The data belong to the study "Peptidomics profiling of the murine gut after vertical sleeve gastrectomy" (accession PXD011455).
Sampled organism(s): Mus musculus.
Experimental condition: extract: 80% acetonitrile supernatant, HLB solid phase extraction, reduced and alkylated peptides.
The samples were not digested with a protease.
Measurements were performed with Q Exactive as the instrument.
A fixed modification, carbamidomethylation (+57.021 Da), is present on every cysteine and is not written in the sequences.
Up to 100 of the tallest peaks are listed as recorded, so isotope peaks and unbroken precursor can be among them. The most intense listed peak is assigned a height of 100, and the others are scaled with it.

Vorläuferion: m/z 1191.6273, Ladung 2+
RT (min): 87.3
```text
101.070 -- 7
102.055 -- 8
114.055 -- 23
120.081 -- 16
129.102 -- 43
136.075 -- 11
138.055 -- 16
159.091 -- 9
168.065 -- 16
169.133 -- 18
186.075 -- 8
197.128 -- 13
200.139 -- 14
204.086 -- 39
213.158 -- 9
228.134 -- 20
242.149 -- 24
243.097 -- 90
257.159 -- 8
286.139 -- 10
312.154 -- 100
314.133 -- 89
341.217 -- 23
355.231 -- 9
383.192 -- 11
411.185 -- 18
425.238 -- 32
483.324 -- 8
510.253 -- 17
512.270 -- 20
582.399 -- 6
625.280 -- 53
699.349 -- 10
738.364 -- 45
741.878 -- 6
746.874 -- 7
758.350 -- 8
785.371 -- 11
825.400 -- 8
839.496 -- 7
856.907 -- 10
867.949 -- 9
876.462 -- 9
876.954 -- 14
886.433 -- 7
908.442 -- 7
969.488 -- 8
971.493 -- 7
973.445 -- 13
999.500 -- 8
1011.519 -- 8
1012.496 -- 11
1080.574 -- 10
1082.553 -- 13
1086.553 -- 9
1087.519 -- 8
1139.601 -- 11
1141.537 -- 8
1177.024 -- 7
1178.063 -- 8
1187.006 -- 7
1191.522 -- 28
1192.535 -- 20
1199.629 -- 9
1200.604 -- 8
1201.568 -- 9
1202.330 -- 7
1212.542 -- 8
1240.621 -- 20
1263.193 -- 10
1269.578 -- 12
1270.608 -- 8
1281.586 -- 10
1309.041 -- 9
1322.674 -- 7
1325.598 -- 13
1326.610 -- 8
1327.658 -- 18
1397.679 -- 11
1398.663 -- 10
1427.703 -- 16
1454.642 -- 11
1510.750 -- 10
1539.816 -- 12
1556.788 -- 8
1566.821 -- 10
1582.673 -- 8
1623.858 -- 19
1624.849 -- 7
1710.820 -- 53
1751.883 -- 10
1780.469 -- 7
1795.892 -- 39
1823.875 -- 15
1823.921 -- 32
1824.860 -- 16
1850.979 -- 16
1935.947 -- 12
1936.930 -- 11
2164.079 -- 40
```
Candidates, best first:
1. (ac)-AEAPVDLSTGDNLEQKILQVLS	high
Mods: acetylation on the N-terminus | Elemental formula: C103H172N26O38 | Calculated mass: 2381.2326 Da | Precursor error: +3.1 ppm | Share of listed intensity explained: 49% | From protein: Z-DNA-binding protein 1 (Zbp1, Q9QY24) | Protein positions: 2-23 | Taxon: Mus musculus | Neutral mass: 2381.240 Da | Order not fixed by the main ion series: T9-N12, Q15-K16, L18-V20, L21-S22
Peak labels:
| m/z | ion |
|---|---|
| 101.070 | Q immonium |
| 102.055 | E immonium |
| 114.055 | b1 |
| 243.097 | b2 |
| 286.139 | a3 |
| 312.154 | internal PVD |
| 314.133 | b3 |
| 341.217 | internal LQV |
| 355.231 | internal ILQ |
| 383.192 | a4 |
| 411.185 | b4 |
| 425.238 | internal PVDL |
| 483.324 | internal QKIL |
| 510.253 | b5 |
| 512.270 | internal PVDLS |
| 625.280 | b6 |
| 738.364 | b7 |
| 825.400 | b8 |
| 908.442 | b9-H2O |
| 1082.553 | b20++ |
| 1212.542 | b12 |
| 1325.598 | b13 |
| 1326.610 | b13 13C |
| 1454.642 | b14 |
| 1539.816 | y14-H2O |
| 1710.820 | b16 |
| 1795.892 | a17 |
| 1823.921 | b17 |
| 2164.079 | b20 |